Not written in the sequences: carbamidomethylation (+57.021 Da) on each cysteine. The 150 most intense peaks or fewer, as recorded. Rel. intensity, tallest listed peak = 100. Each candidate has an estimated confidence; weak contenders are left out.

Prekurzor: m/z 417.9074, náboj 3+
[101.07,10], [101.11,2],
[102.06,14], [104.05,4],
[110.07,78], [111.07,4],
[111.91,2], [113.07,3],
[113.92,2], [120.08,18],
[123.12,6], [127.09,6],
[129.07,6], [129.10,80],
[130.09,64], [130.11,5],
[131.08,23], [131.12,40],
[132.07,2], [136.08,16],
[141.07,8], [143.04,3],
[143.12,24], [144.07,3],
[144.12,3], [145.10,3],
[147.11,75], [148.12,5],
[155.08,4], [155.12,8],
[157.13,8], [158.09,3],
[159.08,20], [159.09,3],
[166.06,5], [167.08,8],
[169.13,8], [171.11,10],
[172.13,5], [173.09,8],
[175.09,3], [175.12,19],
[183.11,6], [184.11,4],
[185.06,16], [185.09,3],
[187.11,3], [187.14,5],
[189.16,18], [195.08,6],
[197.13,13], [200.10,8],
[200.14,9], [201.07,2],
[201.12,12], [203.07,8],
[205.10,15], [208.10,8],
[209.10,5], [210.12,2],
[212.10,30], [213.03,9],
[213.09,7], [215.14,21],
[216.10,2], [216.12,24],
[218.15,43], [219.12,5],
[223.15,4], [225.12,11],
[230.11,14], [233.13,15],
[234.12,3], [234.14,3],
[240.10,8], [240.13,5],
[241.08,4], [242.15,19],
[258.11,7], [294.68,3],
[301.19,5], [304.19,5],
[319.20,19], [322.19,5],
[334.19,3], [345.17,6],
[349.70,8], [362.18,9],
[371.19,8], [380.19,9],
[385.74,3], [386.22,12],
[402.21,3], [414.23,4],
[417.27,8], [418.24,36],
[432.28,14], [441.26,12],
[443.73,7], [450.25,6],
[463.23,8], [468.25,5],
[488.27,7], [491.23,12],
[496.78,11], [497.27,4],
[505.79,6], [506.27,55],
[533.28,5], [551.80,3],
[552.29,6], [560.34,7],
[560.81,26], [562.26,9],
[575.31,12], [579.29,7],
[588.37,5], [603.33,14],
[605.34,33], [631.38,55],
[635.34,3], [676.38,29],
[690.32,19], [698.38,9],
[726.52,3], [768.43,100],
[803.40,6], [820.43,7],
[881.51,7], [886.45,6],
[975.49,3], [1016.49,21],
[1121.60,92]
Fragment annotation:
* 147.11 = y1
* 218.15 = y2
* 319.20 = y3
* 432.28 = y4
* 560.34 = y5
* 631.38 = y6
* 768.43 = y7
* 881.51 = y8
* 441.26 = y8(2+)
* 505.79 = y9(2+)
* 242.15 = b2
* 371.19 = b3
* 820.43 = b7
* 129.10 = y1-H2O
* 130.09 = y1-NH3
* 200.14 = y2-H2O
* 201.12 = y2-NH3
* 301.19 = y3-H2O
* 496.78 = y9-H2O(2+)
* 497.27 = y9-NH3(2+)
* 1121.60 = y10-NH3
* 560.81 = y10-H2O(2+)
* 225.12 = b2-NH3
* 603.33 = b5-H2O
* 803.40 = b7-NH3
* 402.21 = b7-NH3(2+)
* 145.10 = TA-CO internal
* 155.08 = TA-H2O internal
* 173.09 = TA internal
* 187.14 = LT-CO internal
* 197.13 = LT-H2O internal
* 200.10 = AQ internal
* 209.10 = HA internal
* 215.14 = LT internal
* 230.11 = QE-CO internal
* 240.10 = QE-H2O internal
* 258.11 = QE internal
* 322.19 = LHA internal
* 362.18 = ELH-H2O internal
* 380.19 = ELH internal
* 450.25 = LHAQ internal
* 101.07 = immonium Q
* 101.11 = immonium K
* 102.06 = immonium E
* 110.07 = immonium H
* 111.07 = immonium H isotope
* 130.11 = y1-H2O isotope
* 148.12 = y1 isotope
Candidates, best first:
* LQELHAQLTAK (prob. 99%)
PTMs: none | Calculated monoisotopic mass: 1250.6983 Da | Share of listed intensity explained: 53% | Backbone bonds with an ion: 9 of 10 | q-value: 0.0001 | Protein match: Kinectin 1 (ktn1, E7F049) | Measured neutral mass: 1250.700 Da | Stretches of unproven order: L1-Q2

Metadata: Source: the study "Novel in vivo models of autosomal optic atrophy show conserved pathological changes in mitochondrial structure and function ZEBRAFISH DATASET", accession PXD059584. Species of origin: Danio rerio. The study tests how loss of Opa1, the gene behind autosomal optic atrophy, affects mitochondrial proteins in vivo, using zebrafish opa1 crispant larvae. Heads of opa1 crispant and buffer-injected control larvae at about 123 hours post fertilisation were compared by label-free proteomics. Conditions of this sample: material: larval heads. Digestion enzyme: trypsin. Recorded on Q Exactive. Multiply charged fragments may be listed at their singly charged m/z, since the data were charge-deconvoluted.